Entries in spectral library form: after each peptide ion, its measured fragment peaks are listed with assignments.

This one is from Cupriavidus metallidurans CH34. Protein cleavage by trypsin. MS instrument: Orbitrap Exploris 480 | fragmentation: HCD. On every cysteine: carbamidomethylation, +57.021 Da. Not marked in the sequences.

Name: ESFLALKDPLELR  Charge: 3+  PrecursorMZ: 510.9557
627.383, 100 "y5"
159.092, 71
175.119, 54 "y1"
742.413, 47 "y6"
602.327, 44
702.396, 41
213.087, 40
589.305, 33
714.317, 28
288.203, 25 "y2"
701.395, 24
487.298, 24
528.236, 23
157.134, 23
870.503, 22 "y7"
417.245, 20 "y3"
252.108, 20
435.754, 18 "y7²⁺"
239.114, 18
713.318, 17
226.119, 16
233.165, 16
187.088, 15
217.136, 15
527.236, 15
246.156, 15
527.818, 15 "y9²⁺"
158.092, 15 "y1-NH3"
185.128, 14
530.338, 13 "y4"
219.149, 13
343.165, 13
244.091, 13
199.108, 13
767.409, 13
227.103, 12
312.157, 11
886.468, 11 "b8-H2O"
217.082, 11 "b2"
242.187, 11
428.250, 11 "internal-ALKD"
661.349, 10 "b6"
359.241, 10
261.159, 10
185.166, 10
199.071, 10 "b2-H2O"
588.799, 10
244.128, 10
774.445, 10
499.241, 9
186.124, 9
425.213, 9
761.397, 9
686.323, 9
858.437, 8
816.489, 8
183.149, 8
465.224, 7
669.314, 7
1437.977, 7
208.306, 7
325.151, 7
214.119, 7
314.696, 6
154.876, 6
239.148, 6
340.191, 6
197.128, 6
247.144, 6
483.238, 6
155.081, 6
314.196, 6 "y5²⁺"
206.477, 6
171.077, 6
315.268, 5
Match probability: 99%

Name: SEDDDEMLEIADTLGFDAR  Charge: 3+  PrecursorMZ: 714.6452
565.272, 100 "y5"
246.155, 94 "y2"
175.119, 54 "y1"
894.425, 51 "y8"
200.139, 49
965.475, 47 "y9"
228.134, 45
189.087, 43 "a2"
811.396, 43
678.353, 42 "y6"
779.404, 41 "y7"
254.149, 38
183.113, 36
1038.522, 36
215.139, 35
201.123, 29
327.166, 28
159.092, 27
243.133, 26
211.144, 25
213.160, 25
793.393, 23
217.082, 23 "b2"
183.150, 23
226.120, 21
157.133, 20
185.129, 20
945.560, 20
440.248, 20
683.336, 20
792.404, 20
1064.373, 20 "b9"
185.164, 19
173.129, 19
171.113, 19
822.244, 18 "b7"
187.071, 18
197.129, 18
186.088, 18
173.093, 17
537.281, 17
242.149, 17
402.216, 17
767.406, 17
374.174, 17 "internal-EML"
924.484, 17
213.087, 16
316.150, 16
299.172, 15
298.139, 15
320.127, 15
568.300, 15
697.354, 15
152.057, 15
896.466, 15
187.144, 14
256.130, 14
309.157, 14
1054.579, 14
2030.994, 14
285.156, 14
550.305, 13
199.072, 13 "b2-H2O"
171.076, 13
726.357, 13 "y13²⁺"
857.437, 13
166.085, 12
554.297, 12
508.262, 12
240.135, 12
626.312, 11
Match probability: 99%

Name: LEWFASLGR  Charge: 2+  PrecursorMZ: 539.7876
159.092, 100 "immonium W"
650.362, 87 "y6"
836.442, 77 "y7"
503.292, 65 "y5"
215.139, 63 "a2"
120.081, 46 "immonium F"
136.076, 37
432.256, 29 "y4"
243.133, 27 "b2"
175.119, 27 "y1"
965.488, 17 "y8"
306.159, 16
129.103, 15
169.097, 14
420.160, 14
170.061, 13
338.183, 13
197.128, 11
289.134, 10
158.092, 10 "y1-NH3"
410.213, 10 "y7-NH3²⁺"
232.142, 9 "y2"
595.280, 9
132.081, 9
215.115, 9 "y2-NH3"
334.151, 8
485.282, 8 "y5-H2O"
130.065, 8
187.144, 8
199.180, 7
384.166, 7
171.113, 7 "internal-LG"
115.087, 6
234.128, 6
513.338, 6
147.113, 6
201.124, 6 "internal-SL"
173.129, 6 "internal-SL-CO"
420.668, 6
157.134, 6
141.102, 6
316.130, 6 "internal-EW"
727.414, 6
185.165, 5
130.086, 5
947.454, 5
299.169, 5
345.223, 5 "y3"
818.445, 5
229.120, 5
129.066, 5
211.143, 5
354.182, 5
401.212, 5 "a3"
249.124, 5
288.135, 5 "internal-EW-CO"
369.073, 5
157.061, 5
169.135, 5
183.114, 5 "internal-SL-H2O"
272.174, 5
614.329, 5
242.148, 5
183.150, 5
633.332, 4 "y6-NH3"
212.105, 4
122.124, 4
159.078, 2 "internal-AS"
Match probability: 99%

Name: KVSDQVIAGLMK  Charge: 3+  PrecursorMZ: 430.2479
519.295, 100 "y5"
632.381, 62 "y6"
242.150, 60 "internal-IAG"
278.153, 56 "y2"
448.258, 45 "y4"
558.289, 41 "b5"
657.357, 41 "b6"
447.257, 39
147.113, 35 "y1"
541.260, 23 "b5-NH3"
331.125, 23 "internal-SDQ"
629.362, 19 "a6"
327.240, 18
540.277, 13 "b5-H2O"
297.190, 11 "b3-H2O"
183.149, 11
640.331, 10 "b6-NH3"
185.129, 10 "internal-IA"
391.238, 9 "y3"
530.292, 9 "a5"
355.233, 8 "internal-IAGL"
212.139, 8
228.171, 8 "b2"
612.340, 8
523.255, 7
373.189, 7 "internal-AGLM"
513.268, 7
311.208, 7
260.144, 7 "y2-H2O"
639.343, 7 "b6-H2O"
397.173, 7
200.177, 6 "a2"
157.134, 6 "internal-IA-CO"
731.460, 6
315.203, 6 "b3"
384.225, 5
306.671, 5
171.112, 5 "internal-GL"
185.165, 5 "internal-VI-CO"
203.066, 5 "internal-SD"
289.153, 5
770.438, 5 "b7"
143.118, 4 "internal-GL-CO"
366.212, 4
265.651, 4
195.113, 4
244.094, 4 "internal-DQ"
394.206, 4
217.136, 4
297.667, 4
197.129, 4
339.198, 4
410.277, 4
345.196, 3
412.222, 3 "b4-H2O"
341.221, 3 "internal-QVI"
213.161, 3 "internal-VI"
210.162, 3 "b2-H2O"
501.287, 3
519.207, 3
402.194, 3
170.164, 3
313.115, 3 "internal-SDQ-H2O"
136.077, 2
257.131, 2
169.133, 2
351.759, 2
142.553, 2
Match probability: 99%